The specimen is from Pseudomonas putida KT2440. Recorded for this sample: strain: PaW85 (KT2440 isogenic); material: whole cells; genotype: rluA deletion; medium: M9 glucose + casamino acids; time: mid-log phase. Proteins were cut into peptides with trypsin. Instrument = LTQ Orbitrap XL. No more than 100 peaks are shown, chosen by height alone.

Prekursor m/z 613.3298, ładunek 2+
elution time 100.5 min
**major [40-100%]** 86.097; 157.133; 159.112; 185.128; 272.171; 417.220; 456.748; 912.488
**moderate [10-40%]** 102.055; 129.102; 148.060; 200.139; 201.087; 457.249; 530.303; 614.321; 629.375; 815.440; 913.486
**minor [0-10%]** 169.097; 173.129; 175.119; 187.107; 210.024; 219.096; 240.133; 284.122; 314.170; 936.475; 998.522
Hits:
1. LAEPGEVLGAGGR, 99%
Chemical formula: C52H88N16O18 | Monoisotopic mass: 1224.6463 Da | Mass error: -1.0 ppm | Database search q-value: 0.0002 | Protein match: Translation-related protein (yhiI, Q88CH5) | Neutral mass: 1224.645 Da
Fragment matches:
86.10: imm. L/I
102.06: imm. E
157.13: a2
175.12: y1
185.13: b2
201.09: int(AE)
284.12: int(EPG)
314.17: b3
417.22: y5
456.75: y10++
457.25: y10++ iso1
530.30: y6
629.38: y7
815.44: y9
912.49: y10
913.49: y10 iso1